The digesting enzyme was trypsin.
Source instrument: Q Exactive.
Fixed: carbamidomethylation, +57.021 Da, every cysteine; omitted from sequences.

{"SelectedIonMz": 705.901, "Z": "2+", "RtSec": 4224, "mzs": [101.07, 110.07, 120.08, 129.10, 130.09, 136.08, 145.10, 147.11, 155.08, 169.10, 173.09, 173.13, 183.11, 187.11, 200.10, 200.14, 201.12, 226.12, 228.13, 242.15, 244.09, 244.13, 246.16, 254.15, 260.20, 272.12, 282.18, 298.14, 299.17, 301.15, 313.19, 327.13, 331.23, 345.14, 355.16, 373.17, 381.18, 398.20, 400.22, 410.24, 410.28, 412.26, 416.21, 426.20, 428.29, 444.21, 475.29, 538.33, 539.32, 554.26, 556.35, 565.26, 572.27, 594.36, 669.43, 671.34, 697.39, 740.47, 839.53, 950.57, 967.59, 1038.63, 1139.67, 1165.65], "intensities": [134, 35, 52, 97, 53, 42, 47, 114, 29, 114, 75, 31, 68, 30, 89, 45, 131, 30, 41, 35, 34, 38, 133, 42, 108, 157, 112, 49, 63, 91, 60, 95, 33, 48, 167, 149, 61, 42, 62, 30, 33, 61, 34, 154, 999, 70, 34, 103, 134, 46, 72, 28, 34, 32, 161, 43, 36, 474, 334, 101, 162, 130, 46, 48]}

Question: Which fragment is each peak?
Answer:
ion	m/z
y1 +K	147.11
y2 +L	260.20
y3 +A	331.23
y4 +P	428.29
y5 +Q	556.35
y6 +L	669.43
y7 +A	740.47
y8 +V	839.53
y9 +Q	967.59
y10 +A	1038.63
y11 +T	1139.67
b3 +GDV	272.12
b4 +T	373.17
b5 +A	444.21
b6 +Q	572.27
b7 +V	671.34
y1-H2O	129.10
y1-NH3	130.09
y4-H2O	410.28
y5-NH3	539.32
y9-NH3	950.57
b4-H2O	355.16
b5-H2O	426.20
b6-H2O	554.26
a3	244.13
a5	416.21
precursor-NH3 2+	697.39
int TA-CO	145.10
int TA-H2O	155.08
int PA	169.10
int TA	173.09
int VT-CO	173.13
int VT-H2O	183.11
int AQ	200.10
int QV-CO	200.14
int VT	201.12
int QP	226.12
int QV	228.13
int LQ	242.15
int PAL	282.18
int AQV	299.17
int TAQ	301.15
int ALQ	313.19
int VTAQ	400.22
int ALQP	410.24
int QVAL	412.26
immonium Q	101.07

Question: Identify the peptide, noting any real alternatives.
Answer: GDVTAQVALQPALK [0.99]

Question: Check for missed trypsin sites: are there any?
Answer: It has none.

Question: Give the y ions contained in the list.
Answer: y1, y2, y3, y4, y5, y6, y7, y8, y9, y10 and y11.

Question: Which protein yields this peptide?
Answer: Superoxide dismutase (sod2, A0A8C4HIM3), residues 81 to 94 (not unique: other genes encoding it, 1).